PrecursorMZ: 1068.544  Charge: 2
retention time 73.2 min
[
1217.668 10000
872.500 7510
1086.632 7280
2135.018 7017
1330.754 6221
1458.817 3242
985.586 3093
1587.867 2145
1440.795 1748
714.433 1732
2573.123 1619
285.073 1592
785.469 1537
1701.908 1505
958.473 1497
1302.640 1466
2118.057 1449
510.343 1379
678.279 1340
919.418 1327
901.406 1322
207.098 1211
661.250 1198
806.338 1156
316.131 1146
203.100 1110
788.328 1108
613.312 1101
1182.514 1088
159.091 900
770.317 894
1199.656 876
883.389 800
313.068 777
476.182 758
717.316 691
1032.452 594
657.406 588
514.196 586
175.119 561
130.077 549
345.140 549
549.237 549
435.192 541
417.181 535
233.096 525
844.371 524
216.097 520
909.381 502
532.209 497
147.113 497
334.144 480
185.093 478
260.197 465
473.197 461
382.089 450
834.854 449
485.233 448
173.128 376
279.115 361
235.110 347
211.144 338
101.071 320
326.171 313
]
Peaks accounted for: 1217.67: y11, 872.50: y8, 1086.63: y10, 1330.75: y12, 1458.82: y13, 985.59: y9, 1587.87: y14, 1440.80: y13-H2O, 714.43: y6, 785.47: y7, 1701.91: y15, 510.34: y4, 678.28: b6, 919.42: b8, 901.41: b8-H2O, 661.25: b6-NH3, 806.34: b7, 316.13: b3-H2O, 203.10: b2, 788.33: b7-H2O, 1199.66: y11-H2O, 476.18: internal-MTNE, 1032.45: b9-H2O, 657.41: y5, 345.14: internal-TNE, 549.24: b5, 435.19: b4, 417.18: b4-H2O, 233.10: internal-TM, 216.10: internal-TN, 532.21: b5-NH3, 147.11: y1, 334.14: b3, 185.09: b2-H2O, 260.20: y2, 473.20: internal-TNEQ, 485.23: internal-NEQL, 101.07: Q immonium
Sequence: TTMTNEQLMTISAGFHLLK
Probability: 99%
Modified residues: none
Backbone bonds with an ion: 16 of 18
Source protein: Serum albumin 2 (EOD39_11471, A0A662YVA5)

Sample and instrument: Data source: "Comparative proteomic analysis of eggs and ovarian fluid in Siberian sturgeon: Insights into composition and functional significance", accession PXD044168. Sample source (organism): Acipenser baerii. The enzyme used for digestion was trypsin. The instrument was Orbitrap Exploris 480.